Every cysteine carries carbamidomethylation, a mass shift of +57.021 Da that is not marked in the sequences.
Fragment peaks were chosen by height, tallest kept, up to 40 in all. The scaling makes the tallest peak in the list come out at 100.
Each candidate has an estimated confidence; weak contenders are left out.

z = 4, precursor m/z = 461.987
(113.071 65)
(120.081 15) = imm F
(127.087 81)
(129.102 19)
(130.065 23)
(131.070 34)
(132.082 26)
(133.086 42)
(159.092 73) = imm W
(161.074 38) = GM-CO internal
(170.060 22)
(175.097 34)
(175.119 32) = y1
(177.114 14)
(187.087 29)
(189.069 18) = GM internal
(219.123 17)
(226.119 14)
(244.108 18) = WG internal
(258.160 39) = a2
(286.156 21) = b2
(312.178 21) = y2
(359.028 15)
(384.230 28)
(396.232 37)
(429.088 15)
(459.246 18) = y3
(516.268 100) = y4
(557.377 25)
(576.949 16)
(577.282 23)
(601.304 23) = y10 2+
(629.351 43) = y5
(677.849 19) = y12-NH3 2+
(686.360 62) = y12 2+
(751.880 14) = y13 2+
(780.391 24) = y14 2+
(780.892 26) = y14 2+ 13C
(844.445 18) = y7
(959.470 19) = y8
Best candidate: VWGMGLNKDSQLGFHR
Posterior probability: 99%
PTMs: none
Formula: C82H125N25O22S
Taxon: Homo sapiens

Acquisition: The material is from Homo sapiens. Experimental condition: strain: HEK293T; medium: DMEM with 10% fetal calf serum and 2 mM glutamine; method: Q Exactive, HCD, label-free. The peptides come from proteins digested with trypsin. The method of fragmentation was HCD.